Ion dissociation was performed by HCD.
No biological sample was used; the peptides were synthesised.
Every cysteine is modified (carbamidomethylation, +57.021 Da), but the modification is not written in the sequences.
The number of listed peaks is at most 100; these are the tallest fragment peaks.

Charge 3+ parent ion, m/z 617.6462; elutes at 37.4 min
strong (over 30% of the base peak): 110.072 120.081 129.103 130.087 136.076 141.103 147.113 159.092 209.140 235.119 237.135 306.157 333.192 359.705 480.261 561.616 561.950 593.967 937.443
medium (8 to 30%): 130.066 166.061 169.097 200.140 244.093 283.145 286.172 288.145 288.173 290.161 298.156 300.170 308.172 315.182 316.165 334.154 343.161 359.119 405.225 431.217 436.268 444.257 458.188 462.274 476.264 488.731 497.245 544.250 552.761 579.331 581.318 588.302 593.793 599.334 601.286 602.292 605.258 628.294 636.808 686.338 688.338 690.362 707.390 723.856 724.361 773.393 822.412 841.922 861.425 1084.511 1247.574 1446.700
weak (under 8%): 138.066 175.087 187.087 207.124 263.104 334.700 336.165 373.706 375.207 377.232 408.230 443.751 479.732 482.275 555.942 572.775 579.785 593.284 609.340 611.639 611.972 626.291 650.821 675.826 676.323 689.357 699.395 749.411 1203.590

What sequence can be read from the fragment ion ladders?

A precursor at m/z 617.6462 with charge 3+ means a neutral mass of 1849.917 Da.

Stepping through the y ions from the C-terminus, beginning from water plus a proton (19.018):
y1 147.113: +128.095 = K
y2 333.192: +186.079 = W
y3 480.261: +147.069 = F
y4 579.331: +99.070 = V
y5 707.390: +128.059 = Q
y6 822.412: +115.022 = D
y7 937.443: +115.031 = D
y8 1084.511: +147.068 = F
y9 1247.574: +163.063 = Y
y11 1446.700: +199.126 = a mass that would fit A + K
From the last y ion to the whole peptide (MH+): 404.22 = unidentified residues

b series | from N-terminus | start H+ (1.007):
b2 169.097: +168.090 = a mass that would fit A + P
b3 306.157: +137.060 = H
b4 405.225: +99.068 = V
b5 476.264: +71.039 = A

Given the precursor mass, the b ion at 476.264 and the y ion at 1247.574 break bonds that are 128.09 apart: K

These steps get as far as <gap 168.090>HVAKYFDDQVFWK, leaving the gaps open.

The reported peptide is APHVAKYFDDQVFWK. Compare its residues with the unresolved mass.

Gap 168.090 -> AP (168.090)
Whole peptide: calculated 1849.915 Da, measured 1849.917.

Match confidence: 0.99
Fragment annotation: 147.113 (y(1)) | 333.192 (y(2)) | 480.261 (y(3)) | 579.331 (y(4)) | 707.390 (y(5)) | 822.412 (y(6)) | 937.443 (y(7)) | 1084.511 (y(8)) | 1247.574 (y(9)) | 688.338 (y(10)^2) | 1446.700 (y(11)) | 723.856 (y(11)^2) | 773.393 (y(12)^2) | 841.922 (y(13)^2) | 561.616 (y(13)^3) | 593.967 (y(14)^3) | 169.097 (b(2)) | 306.157 (b(3)) | 405.225 (b(4)) | 476.264 (b(5)) | 572.775 (b(10)^2) | 636.808 (b(11)^2) | 686.338 (b(12)^2) | 129.103 (y(1)-18) | 130.087 (y(1)-17) | 315.182 (y(2)-18) | 316.165 (y(2)-17) | 690.362 (y(5)-17) | 288.145 (b(3)-18) | 749.411 (b(7)-18) | 375.207 (b(7)-18^2) | 628.294 (b(11)-17^2) | 141.103 (a(2)) | 377.232 (a(4)) | 611.639 (p-18^3) | 611.972 (p-17^3) | 200.140 (internal-AK) | 207.124 (internal-PH-28) | 209.140 (internal-HV-28) | 235.119 (internal-PH) | 237.135 (internal-HV) | 244.093 (internal-DQ) | 263.104 (internal-FD) | 308.172 (internal-HVA) | 334.154 (internal-FW) | 343.161 (internal-DQV) | 359.119 (internal-DDQ) | 436.268 (internal-HVAK) | 458.188 (internal-DDQV) | 462.274 (internal-VAKY) | 110.072 (immonium H) | 120.081 (immonium F) | 136.076 (immonium Y) | 159.092 (immonium W) | 561.950 (y(13)^3 M+1) | 724.361 (y(11)^2 M+1)